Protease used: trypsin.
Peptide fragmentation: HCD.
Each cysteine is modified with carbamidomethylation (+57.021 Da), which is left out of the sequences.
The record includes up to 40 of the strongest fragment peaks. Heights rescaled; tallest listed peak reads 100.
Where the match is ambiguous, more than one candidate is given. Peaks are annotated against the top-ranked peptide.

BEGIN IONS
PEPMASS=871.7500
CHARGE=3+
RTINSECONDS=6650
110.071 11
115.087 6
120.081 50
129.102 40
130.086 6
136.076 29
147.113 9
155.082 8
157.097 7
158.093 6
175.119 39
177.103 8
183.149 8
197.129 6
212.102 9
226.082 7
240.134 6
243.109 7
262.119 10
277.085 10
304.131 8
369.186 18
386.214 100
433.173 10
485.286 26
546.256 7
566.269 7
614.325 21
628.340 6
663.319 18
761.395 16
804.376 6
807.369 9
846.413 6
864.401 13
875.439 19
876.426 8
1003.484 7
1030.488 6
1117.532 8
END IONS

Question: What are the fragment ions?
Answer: [(175.119, "y1"), (386.214, "y3"), (485.286, "y4"), (614.325, "y5"), (761.395, "y6"), (875.439, "y7"), (1003.484, "y8"), (1117.532, "y9"), (157.097, "b2"), (304.131, "b3"), (433.173, "b4"), (546.256, "b5"), (158.093, "y1-NH3"), (369.186, "y3-NH3"), (240.134, "b3-CH4SO"), (1030.488, "b10-H2O"), (129.102, "a2"), (197.129, "int. VP"), (212.102, "int. PN"), (243.109, "int. NQ"), (262.119, "int. FN"), (277.085, "int. M[+15.9949]E"), (120.081, "imm(F)")]

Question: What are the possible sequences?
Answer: GVM[+15.9949]EIKEASSVSDFNQNFEVPNR - 99%

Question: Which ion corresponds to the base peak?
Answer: At m/z 386.214 the ion is y3, which denotes the last 3 residues (PNR), charge 1+.

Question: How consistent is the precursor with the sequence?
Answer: The deviation from the calculated m/z of 871.7465 is +4.0 ppm.

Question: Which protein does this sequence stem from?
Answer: Myeloid cell nuclear differentiation antigen (MNDA, P41218), residues 276 to 298.

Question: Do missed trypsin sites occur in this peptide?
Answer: 1: after K6.